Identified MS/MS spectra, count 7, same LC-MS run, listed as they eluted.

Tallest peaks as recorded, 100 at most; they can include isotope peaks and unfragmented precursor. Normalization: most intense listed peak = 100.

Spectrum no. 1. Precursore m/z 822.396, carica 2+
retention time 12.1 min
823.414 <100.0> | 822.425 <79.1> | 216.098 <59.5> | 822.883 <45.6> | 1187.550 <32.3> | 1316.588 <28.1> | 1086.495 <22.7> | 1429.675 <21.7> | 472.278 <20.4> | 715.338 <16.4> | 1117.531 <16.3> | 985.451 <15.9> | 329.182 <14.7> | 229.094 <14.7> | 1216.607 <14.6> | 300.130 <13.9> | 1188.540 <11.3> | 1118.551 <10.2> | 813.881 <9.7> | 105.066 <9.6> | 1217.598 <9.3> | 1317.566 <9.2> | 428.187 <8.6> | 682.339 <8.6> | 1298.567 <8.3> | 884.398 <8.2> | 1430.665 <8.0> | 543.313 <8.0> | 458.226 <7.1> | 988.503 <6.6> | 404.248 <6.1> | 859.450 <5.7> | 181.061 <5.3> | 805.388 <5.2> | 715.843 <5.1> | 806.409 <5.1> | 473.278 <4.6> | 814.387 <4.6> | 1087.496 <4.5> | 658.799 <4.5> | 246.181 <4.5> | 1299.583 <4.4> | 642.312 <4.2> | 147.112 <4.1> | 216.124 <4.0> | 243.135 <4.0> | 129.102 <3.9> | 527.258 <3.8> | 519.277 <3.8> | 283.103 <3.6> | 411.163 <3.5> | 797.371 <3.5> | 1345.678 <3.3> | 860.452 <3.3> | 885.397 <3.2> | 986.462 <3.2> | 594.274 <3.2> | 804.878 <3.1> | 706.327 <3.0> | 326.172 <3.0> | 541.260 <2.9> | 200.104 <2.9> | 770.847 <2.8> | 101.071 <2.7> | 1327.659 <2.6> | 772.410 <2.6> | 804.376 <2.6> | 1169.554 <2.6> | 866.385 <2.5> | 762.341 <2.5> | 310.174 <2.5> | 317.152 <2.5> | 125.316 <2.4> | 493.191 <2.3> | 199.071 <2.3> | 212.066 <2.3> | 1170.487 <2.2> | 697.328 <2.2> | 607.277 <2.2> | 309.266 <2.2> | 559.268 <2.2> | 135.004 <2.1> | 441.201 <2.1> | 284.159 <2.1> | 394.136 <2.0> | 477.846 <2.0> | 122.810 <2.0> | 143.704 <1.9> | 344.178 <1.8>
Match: NNAQVEESTQAPEVK
Probability correct: 99%
Peaks accounted for:
101.071 imm. Q
129.102 y(1)-H2O
147.112 y(1)
212.066 b(2)-NH3
229.094 b(2)
246.181 y(2)
283.103 b(3)-NH3
300.130 b(3)
326.172 int(PEV)
411.163 b(4)-NH3
428.187 b(4)
472.278 y(4)
473.278 y(4) 13C
527.258 b(5)
543.313 y(5)
559.268 y(10) 2+
772.410 y(7)
813.881 p-NH3 2+
814.387 p-NH3 2+ 13C
859.450 y(8)
860.452 y(8) 13C
988.503 y(9)
1117.531 y(10)
1216.607 y(11)
Apparently also in the isolation window: SQIETTTSDYDKEK, 2+, precursor 822.88. Ions: b(2) 216.098, b(3) 329.182, y(3) 404.248, b(4) 458.226, y(4) 519.277, y(5) 682.339, y(6) 797.371, y(7) 884.398, y(8) 985.451, y(9) 1086.495, y(10) 1187.550, y(11) 1316.588, y(12) 1429.675

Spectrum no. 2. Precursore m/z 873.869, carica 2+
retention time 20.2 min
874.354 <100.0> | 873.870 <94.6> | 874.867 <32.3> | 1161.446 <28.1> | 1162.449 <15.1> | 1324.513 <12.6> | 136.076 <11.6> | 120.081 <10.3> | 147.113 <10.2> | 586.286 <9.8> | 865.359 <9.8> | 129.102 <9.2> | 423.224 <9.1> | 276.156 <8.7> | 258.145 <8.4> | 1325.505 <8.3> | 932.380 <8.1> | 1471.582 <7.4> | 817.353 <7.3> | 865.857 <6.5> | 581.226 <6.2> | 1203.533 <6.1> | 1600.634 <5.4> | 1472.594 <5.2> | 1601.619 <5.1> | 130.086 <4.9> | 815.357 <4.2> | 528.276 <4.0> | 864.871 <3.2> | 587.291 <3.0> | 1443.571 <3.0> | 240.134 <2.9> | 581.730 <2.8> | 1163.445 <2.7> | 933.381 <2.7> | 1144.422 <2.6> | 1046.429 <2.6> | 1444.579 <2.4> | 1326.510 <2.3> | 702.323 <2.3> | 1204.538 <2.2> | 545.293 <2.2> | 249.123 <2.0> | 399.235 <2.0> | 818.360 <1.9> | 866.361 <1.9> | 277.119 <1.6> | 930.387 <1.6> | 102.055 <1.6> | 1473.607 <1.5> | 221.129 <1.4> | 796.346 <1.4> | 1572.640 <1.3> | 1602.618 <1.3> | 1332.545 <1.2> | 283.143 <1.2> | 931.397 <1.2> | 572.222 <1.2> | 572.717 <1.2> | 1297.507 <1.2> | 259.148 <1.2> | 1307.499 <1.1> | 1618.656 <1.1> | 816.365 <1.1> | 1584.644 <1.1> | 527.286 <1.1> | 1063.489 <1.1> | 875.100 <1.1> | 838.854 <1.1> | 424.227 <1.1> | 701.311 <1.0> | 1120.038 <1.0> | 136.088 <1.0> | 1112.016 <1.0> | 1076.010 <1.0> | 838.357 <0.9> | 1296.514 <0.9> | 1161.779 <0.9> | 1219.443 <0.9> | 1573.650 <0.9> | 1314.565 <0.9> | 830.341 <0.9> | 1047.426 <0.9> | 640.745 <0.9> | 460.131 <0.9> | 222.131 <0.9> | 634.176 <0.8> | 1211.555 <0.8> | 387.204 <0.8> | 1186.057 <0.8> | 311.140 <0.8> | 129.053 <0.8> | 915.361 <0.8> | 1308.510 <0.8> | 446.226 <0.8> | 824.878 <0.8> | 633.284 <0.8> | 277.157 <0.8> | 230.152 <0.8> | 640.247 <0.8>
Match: RLEEC[+71.0371]DDNDYFEK
Probability correct: 90%
Peaks accounted for:
102.055 imm. E
120.081 imm. F
129.102 y(1)-H2O
130.086 y(1)-NH3
136.076 imm. Y
147.113 y(1)
249.123 int(FE-CO)
258.145 y(2)-H2O
259.148 y(2)-H2O 13C
276.156 y(2)
277.119 int(FE)
277.157 y(2) 13C
283.143 int(YF-CO)
311.140 int(YF)
399.235 b(3)
423.224 y(3)
424.227 y(3) 13C
460.131 int(DDND)
528.276 b(4)
572.222 b(9)-H2O 2+
581.226 b(9) 2+
581.730 b(9) 2+ 13C
586.286 y(4)
587.291 y(4) 13C
701.311 y(5)
702.323 b(5)
815.357 y(6)
816.365 y(6) 13C
817.353 b(6)
818.360 b(6) 13C
864.871 p-H2O 2+
865.359 p-NH3 2+
865.857 p-NH3 2+ 13C
866.361 p-NH3 2+ 13C2
873.870 p 2+
915.361 b(7)-NH3
930.387 y(7)
931.397 y(7) 13C
932.380 b(7)
933.381 b(7) 13C
1046.429 b(8)
1047.426 b(8) 13C
1144.422 b(9)-NH3
1161.446 b(9)
1162.449 b(9) 13C
1163.445 b(9) 13C2
1219.443 y(9)
1296.514 a(10)
1297.507 a(10) 13C
1307.499 b(10)-NH3
1308.510 b(10)-NH3 13C
1324.513 b(10)
1325.505 b(10) 13C
1326.510 b(10) 13C2
1471.582 b(11)
1472.594 b(11) 13C
1473.607 b(11) 13C2
1600.634 b(12)
Apparently also in the isolation window: VSTKEPYFYGDENAK, 2+, precursor 874.41. Ions: b(5) 545.293, y(6) 633.284, y(7) 796.346, y(10) 1203.533

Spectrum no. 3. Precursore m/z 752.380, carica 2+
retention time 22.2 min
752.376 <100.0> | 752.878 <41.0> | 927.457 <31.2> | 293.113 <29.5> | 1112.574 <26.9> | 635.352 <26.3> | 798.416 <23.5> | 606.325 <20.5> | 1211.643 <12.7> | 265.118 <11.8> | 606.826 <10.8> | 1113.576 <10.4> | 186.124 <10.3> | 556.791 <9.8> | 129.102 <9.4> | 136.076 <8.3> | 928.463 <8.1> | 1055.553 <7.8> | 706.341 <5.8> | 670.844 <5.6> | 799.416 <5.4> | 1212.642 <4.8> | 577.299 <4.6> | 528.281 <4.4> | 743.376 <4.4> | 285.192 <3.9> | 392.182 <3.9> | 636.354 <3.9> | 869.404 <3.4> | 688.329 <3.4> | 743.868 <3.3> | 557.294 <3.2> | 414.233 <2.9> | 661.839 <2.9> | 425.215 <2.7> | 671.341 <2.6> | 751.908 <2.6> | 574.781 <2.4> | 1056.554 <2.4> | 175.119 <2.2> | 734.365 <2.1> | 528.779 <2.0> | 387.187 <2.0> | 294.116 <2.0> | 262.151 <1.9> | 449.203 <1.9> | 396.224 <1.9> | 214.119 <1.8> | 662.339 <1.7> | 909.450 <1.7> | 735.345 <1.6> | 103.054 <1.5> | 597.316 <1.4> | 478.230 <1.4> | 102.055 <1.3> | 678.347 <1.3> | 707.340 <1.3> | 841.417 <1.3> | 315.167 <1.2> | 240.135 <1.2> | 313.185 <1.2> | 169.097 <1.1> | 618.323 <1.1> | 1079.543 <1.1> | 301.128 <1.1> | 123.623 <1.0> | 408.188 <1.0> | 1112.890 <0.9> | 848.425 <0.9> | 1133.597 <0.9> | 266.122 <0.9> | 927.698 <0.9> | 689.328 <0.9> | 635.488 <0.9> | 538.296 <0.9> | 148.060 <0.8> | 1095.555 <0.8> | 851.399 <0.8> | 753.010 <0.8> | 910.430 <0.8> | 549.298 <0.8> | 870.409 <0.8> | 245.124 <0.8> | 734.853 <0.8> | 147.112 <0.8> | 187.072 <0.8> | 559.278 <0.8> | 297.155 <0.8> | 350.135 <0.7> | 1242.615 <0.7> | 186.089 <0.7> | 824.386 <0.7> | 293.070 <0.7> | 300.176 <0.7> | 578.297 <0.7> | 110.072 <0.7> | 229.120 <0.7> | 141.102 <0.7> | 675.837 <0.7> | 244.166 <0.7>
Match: YEVGKEYPIYSR
Probability correct: 99%
Peaks accounted for:
102.055 imm. E
136.076 imm. Y
175.119 y(1)
186.124 int(GK)
229.120 int(EV)
245.124 y(2)-NH3
262.151 y(2)
265.118 a(2)
266.122 a(2) 13C
285.192 int(VGK)
293.113 b(2)
294.116 b(2) 13C
297.155 int(GKE-H2O)
315.167 int(GKE)
392.182 b(3)
408.188 y(3)-NH3
414.233 int(EVGK)
425.215 y(3)
449.203 b(4)
478.230 int(GKEY)
528.281 y(8) 2+
528.779 y(8) 2+ 13C
538.296 y(4)
556.791 y(9) 2+
557.294 y(9) 2+ 13C
577.299 b(5)
578.297 b(5) 13C
597.316 y(10)-H2O 2+
606.325 y(10) 2+
606.826 y(10) 2+ 13C
618.323 y(5)-NH3
635.352 y(5)
636.354 y(5) 13C
661.839 y(11)-H2O 2+
662.339 y(11)-H2O 2+ 13C
670.844 y(11) 2+
671.341 y(11) 2+ 13C
678.347 a(6)
688.329 b(6)-H2O
689.328 b(6)-H2O 13C
706.341 b(6)
707.340 b(6) 13C
743.376 p-H2O 2+
743.868 p-NH3 2+
752.376 p 2+
752.878 p 2+ 13C
798.416 y(6)
799.416 y(6) 13C
851.399 b(7)-H2O
869.404 b(7)
870.409 b(7) 13C
909.450 y(7)-H2O
910.430 y(7)-NH3
927.457 y(7)
928.463 y(7) 13C
1055.553 y(8)
1056.554 y(8) 13C
1079.543 b(9)
1095.555 y(9)-NH3
1112.574 y(9)
1113.576 y(9) 13C
1211.643 y(10)
1212.642 y(10) 13C
1242.615 b(10)

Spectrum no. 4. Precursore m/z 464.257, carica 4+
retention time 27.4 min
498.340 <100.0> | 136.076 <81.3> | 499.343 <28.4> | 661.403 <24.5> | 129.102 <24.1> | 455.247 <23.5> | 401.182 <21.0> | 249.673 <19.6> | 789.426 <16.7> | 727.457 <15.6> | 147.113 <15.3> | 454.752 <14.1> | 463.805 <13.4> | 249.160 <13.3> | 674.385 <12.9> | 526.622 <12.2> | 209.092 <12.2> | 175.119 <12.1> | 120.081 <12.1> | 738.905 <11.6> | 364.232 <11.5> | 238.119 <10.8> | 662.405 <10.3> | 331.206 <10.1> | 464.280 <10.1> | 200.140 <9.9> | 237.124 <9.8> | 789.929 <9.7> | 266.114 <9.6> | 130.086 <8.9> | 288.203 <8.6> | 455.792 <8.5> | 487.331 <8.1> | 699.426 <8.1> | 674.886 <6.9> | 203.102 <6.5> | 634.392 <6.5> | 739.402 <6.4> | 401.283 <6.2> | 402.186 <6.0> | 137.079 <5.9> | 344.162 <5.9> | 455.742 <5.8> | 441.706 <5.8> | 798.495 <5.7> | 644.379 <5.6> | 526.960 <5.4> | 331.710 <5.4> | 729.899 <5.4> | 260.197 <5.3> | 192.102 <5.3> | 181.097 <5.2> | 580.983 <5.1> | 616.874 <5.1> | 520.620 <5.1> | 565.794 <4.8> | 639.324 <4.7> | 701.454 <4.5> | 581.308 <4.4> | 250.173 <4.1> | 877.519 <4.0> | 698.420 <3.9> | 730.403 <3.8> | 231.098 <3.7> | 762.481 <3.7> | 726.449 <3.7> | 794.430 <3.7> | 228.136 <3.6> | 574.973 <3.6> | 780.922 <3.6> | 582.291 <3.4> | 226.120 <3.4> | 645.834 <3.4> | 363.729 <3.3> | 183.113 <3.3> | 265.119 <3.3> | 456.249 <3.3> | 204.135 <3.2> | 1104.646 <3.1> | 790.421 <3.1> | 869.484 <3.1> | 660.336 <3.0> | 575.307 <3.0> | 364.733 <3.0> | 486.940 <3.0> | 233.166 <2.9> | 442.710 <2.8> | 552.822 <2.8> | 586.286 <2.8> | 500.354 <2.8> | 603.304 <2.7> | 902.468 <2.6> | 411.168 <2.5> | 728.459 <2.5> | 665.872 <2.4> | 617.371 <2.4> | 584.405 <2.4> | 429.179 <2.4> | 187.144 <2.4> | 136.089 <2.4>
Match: IYTEDKNLDKFNLIK
Probability correct: 99%
Peaks accounted for:
120.081 imm. F
129.102 y(1)-H2O
130.086 y(1)-NH3
136.076 imm. Y
137.079 imm. Y 13C
147.113 y(1)
187.144 y(3) 2+
249.160 a(2)
260.197 y(2)
487.331 y(4)
526.622 y(13) 3+
526.960 y(13) 3+ 13C
552.822 y(9) 2+
580.983 y(14) 3+
616.874 y(10) 2+
617.371 y(10) 2+ 13C
634.392 y(5)
665.872 y(11)-NH3 2+
674.385 y(11) 2+
674.886 y(11) 2+ 13C
729.899 y(12)-H2O 2+
730.403 y(12)-H2O 2+ 13C
738.905 y(12) 2+
739.402 y(12) 2+ 13C
762.481 y(6)
780.922 y(13)-NH3 2+
789.426 y(13) 2+
789.929 y(13) 2+ 13C
877.519 y(7)
1104.646 y(9)

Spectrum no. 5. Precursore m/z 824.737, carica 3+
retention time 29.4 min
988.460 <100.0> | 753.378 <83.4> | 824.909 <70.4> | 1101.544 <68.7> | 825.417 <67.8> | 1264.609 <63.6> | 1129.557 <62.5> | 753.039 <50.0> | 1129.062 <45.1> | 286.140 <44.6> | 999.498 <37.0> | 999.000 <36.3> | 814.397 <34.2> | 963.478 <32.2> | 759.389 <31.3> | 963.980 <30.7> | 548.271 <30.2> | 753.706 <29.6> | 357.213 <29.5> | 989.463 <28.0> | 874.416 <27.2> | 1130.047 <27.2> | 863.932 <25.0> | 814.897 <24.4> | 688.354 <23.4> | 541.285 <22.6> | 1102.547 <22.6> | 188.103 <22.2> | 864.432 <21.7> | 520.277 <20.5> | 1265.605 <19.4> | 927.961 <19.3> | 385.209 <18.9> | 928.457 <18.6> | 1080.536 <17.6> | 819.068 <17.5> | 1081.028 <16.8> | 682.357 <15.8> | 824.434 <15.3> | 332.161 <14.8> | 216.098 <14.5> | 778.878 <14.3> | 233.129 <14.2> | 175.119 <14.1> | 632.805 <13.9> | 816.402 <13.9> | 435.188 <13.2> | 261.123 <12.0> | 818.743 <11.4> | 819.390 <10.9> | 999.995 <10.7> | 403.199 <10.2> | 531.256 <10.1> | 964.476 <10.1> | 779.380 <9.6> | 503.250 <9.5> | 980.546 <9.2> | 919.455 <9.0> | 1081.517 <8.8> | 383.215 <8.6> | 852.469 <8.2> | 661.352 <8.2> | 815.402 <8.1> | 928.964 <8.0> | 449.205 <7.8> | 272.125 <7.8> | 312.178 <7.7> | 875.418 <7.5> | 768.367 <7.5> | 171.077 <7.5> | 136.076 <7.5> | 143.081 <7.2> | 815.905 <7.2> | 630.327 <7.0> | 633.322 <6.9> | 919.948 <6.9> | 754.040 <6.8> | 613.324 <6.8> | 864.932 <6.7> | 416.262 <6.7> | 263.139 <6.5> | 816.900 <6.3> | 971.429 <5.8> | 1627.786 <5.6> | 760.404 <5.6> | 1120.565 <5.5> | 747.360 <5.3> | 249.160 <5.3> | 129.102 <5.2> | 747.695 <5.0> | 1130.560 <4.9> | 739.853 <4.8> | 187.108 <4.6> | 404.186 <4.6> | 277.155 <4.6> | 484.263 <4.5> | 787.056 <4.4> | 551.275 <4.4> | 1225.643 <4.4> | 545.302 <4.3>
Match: NTPYAAQVASEDC[+71.0371]AKVAHEAGLR
Probability correct: 90%
Peaks accounted for:
136.076 imm. Y
175.119 y(1)
188.103 a(2)
216.098 b(2)
332.161 int(PYA)
403.199 int(PYAA)
416.262 y(4)
531.256 int(PYAAQ)
545.302 y(5)
613.324 y(11) 2+
630.327 int(PYAAQV)
682.357 y(6)
753.039 y(21) 3+
753.378 y(21) 3+ 13C
753.706 y(21) 3+ 13C2
754.040 y(21) 3+ 13C3
778.878 y(14) 2+
779.380 y(14) 2+ 13C
814.397 y(15) 2+
814.897 y(15) 2+ 13C
815.402 y(15) 2+ 13C2
815.905 y(15) 2+ 13C3
818.743 p-H2O 3+
852.469 y(8)
863.932 y(16) 2+
864.432 y(16) 2+ 13C
864.932 y(16) 2+ 13C2
919.455 y(17)-NH3 2+
927.961 y(17) 2+
928.457 y(17) 2+ 13C
928.964 y(17) 2+ 13C2
963.478 y(18) 2+
963.980 y(18) 2+ 13C
964.476 y(18) 2+ 13C2
999.000 y(19) 2+
999.498 y(19) 2+ 13C
999.995 y(19) 2+ 13C2
1080.536 y(20) 2+
1129.062 y(21) 2+
1129.557 y(21) 2+ 13C
1225.643 y(11)
1627.786 y(15)
Apparently also in the isolation window: LGDVYINDAFGTAHR, 2+, precursor 824.91. Ions: b(3) 286.140, y(2) 312.178, y(3) 383.215, b(4) 385.209, y(4) 484.263, y(5) 541.285, b(5) 548.271, b(6) 661.352, y(6) 688.354, y(7) 759.389, y(8) 874.416, y(9) 988.460, y(10) 1101.544, y(11) 1264.609

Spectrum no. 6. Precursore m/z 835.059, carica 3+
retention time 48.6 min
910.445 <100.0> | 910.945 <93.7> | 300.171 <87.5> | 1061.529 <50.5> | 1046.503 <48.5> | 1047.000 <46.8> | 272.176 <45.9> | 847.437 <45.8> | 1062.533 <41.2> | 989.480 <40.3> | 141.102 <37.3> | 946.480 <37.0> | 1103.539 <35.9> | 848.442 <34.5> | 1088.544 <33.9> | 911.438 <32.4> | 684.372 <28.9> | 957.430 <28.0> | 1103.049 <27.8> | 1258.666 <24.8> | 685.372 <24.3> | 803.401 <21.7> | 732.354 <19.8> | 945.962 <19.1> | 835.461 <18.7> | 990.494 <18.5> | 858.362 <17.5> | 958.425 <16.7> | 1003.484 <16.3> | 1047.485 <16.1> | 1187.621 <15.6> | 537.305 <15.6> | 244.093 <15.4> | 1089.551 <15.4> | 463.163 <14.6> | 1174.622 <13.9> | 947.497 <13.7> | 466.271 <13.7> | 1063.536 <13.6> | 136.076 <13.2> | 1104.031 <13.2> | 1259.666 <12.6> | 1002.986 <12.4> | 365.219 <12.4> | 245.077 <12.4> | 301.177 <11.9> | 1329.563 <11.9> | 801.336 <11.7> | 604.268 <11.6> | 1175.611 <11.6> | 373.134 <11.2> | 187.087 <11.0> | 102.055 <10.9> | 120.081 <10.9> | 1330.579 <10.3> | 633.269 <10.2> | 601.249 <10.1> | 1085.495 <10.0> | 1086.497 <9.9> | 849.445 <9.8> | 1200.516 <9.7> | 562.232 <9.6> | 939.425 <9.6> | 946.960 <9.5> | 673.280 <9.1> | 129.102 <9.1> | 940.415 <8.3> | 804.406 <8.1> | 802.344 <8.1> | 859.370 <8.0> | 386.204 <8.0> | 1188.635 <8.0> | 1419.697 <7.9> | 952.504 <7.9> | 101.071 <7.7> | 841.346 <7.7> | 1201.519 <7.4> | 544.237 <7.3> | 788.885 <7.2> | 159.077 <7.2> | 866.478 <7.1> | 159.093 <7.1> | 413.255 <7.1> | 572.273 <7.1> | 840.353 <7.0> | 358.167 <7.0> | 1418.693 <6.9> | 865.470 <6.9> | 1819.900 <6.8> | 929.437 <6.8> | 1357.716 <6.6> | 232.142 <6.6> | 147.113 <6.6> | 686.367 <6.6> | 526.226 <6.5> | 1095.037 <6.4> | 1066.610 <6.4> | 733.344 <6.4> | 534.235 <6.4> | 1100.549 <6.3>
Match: TGAGAGEEQGVQDEIDVYFATFAK
Probability correct: 99%
Peaks accounted for:
101.071 imm. Q
102.055 imm. E
120.081 imm. F
129.102 y(1)-H2O
136.076 imm. Y
147.113 y(1)
159.077 b(2)
365.219 y(3)
373.134 int(QDE)
466.271 y(4)
526.226 b(7)-H2O
537.305 y(5)
544.237 b(7)
673.280 b(8)
684.372 y(6)
685.372 y(6) 13C
801.336 b(9)
802.344 b(9) 13C
840.353 b(10)-H2O
847.437 y(7)
848.442 y(7) 13C
849.445 y(7) 13C2
858.362 b(10)
859.370 b(10) 13C
929.437 a(11)
939.425 b(11)-H2O
957.430 b(11)
958.425 b(11) 13C
1061.529 y(9)
1062.533 y(9) 13C
1063.536 y(9) 13C2
1085.495 b(12)
1086.497 b(12) 13C
1174.622 y(10)
1200.516 b(13)
1201.519 b(13) 13C
1329.563 b(14)
1418.693 y(12)
1419.697 y(12) 13C

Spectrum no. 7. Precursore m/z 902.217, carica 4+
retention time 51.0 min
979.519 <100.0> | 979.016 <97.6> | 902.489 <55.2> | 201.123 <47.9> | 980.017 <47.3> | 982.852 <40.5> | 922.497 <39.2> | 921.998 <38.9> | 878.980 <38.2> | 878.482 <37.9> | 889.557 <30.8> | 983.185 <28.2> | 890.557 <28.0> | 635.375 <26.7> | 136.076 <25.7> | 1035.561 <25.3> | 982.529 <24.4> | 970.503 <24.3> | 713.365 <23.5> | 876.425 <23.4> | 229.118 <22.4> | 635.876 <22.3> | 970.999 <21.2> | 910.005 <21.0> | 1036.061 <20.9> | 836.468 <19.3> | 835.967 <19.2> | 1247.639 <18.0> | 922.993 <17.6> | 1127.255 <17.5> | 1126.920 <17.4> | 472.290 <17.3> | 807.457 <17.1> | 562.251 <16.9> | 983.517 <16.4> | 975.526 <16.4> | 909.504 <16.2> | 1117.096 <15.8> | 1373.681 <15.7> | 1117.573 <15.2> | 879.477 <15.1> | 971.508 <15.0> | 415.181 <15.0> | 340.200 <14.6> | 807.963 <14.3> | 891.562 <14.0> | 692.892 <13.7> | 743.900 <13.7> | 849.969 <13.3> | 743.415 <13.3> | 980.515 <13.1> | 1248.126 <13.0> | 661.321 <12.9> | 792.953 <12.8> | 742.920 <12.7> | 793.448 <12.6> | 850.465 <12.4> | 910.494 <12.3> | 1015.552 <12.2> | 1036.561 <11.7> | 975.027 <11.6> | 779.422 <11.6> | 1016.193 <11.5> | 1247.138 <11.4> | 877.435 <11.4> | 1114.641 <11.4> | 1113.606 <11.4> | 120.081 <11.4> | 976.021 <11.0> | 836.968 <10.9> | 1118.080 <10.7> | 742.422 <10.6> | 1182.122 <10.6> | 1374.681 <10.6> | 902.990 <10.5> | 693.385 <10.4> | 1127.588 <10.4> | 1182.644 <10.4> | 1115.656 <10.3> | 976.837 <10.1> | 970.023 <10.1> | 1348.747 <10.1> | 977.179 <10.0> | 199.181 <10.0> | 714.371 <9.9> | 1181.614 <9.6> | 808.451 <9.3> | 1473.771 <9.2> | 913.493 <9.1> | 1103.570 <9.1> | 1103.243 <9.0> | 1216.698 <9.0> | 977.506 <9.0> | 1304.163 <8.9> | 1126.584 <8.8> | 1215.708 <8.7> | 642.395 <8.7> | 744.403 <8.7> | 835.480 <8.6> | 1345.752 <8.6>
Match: DIADFVPNKIMEYINSGNTVDAVNFPSIRLPR
Probability correct: 99%
Peaks accounted for:
120.081 imm. F
136.076 imm. Y
201.123 a(2)
229.118 b(2)
340.200 int(PNK)
415.181 b(4)
562.251 b(5)
635.375 y(11) 2+
635.876 y(11) 2+ 13C
661.321 b(6)
692.892 y(12) 2+
713.365 int(PNKIME)
714.371 int(PNKIME) 13C
742.422 y(13) 2+
742.920 y(13) 2+ 13C
743.415 y(13) 2+ 13C2
792.953 y(14) 2+
793.448 y(14) 2+ 13C
849.969 y(15) 2+
850.465 y(15) 2+ 13C
878.482 y(16) 2+
878.980 y(16) 2+ 13C
879.477 y(16) 2+ 13C2
913.493 y(17)-NH3 2+
921.998 y(17) 2+
922.497 y(17) 2+ 13C
922.993 y(17) 2+ 13C2
970.023 y(18)-H2O 2+
970.503 y(18)-NH3 2+
970.999 y(18)-NH3 2+ 13C
971.508 y(18)-NH3 2+ 13C2
979.016 y(18) 2+
979.519 y(18) 2+ 13C
980.017 y(18) 2+ 13C2
980.515 y(18) 2+ 13C3
982.529 y(26) 3+
1015.552 y(27) 3+
1035.561 y(19) 2+
1036.061 y(19) 2+ 13C
1036.561 y(19) 2+ 13C2
1113.606 b(10)
1117.096 y(20) 2+
1126.584 y(30) 3+
1126.920 y(30) 3+ 13C
1127.255 y(30) 3+ 13C2
1127.588 y(30) 3+ 13C3
1181.614 y(21) 2+
1182.122 y(21) 2+ 13C
1247.138 y(22) 2+
1247.639 y(22) 2+ 13C
1373.681 b(12)
1374.681 b(12) 13C

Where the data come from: Organisms in this study: Cellulophaga lytica and Pseudosulfitobacter pseudonitzschiae. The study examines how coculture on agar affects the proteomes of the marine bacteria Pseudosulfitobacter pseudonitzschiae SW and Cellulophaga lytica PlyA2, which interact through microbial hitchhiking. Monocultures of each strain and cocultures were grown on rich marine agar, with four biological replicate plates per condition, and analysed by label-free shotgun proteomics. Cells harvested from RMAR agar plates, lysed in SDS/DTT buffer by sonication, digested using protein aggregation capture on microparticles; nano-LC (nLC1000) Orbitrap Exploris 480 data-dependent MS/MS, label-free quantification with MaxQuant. The sample: material: cells from agar colonies; medium: RMAR agar (1.2% agar). Protein cleavage by trypsin. Instrument: Orbitrap Exploris 480; fragmentation: HCD.